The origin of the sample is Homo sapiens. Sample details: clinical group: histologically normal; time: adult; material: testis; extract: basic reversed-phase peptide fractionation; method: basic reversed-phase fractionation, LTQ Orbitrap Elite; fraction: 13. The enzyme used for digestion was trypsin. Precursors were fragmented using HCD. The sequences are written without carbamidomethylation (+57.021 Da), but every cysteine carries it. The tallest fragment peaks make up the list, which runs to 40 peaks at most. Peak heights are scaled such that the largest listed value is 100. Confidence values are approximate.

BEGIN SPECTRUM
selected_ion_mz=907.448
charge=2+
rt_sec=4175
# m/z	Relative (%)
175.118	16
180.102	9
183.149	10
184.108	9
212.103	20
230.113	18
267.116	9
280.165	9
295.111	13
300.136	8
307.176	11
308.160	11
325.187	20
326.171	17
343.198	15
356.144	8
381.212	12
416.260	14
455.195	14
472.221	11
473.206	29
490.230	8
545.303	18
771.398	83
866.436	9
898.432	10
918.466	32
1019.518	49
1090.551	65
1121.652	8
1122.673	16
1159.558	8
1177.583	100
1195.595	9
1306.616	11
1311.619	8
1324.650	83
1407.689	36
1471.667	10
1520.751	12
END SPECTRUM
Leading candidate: QTLM[+15.9949]FSATFPEEIQR
Posterior probability: 90%
Other candidates: none
Modified residues: oxidation on M4 | Chemical formula: C80H124N20O26S | Intensity explained: 78% | Species: Homo sapiens
Assignments: 175.118 -> y1 +R, 416.260 -> y3 +IQ, 545.303 -> y4 +E, 771.398 -> y6 +PE, 918.466 -> y7 +F, 1019.518 -> y8 +T, 1090.551 -> y9 +A, 1177.583 -> y10 +S, 1324.650 -> y11 +F, 230.113 -> b2 +QT, 343.198 -> b3 +L, 490.230 -> b4 +M[+15.9949], 1407.689 -> y12-64, 212.103 -> b2-18, 325.187 -> b3-18, 326.171 -> b3-17, 472.221 -> b4-18, 473.206 -> b4-17, 898.432 -> prec-18^2, 267.116 -> M[+15.9949]F-28 internal, 295.111 -> M[+15.9949]F internal, 356.144 -> PEE internal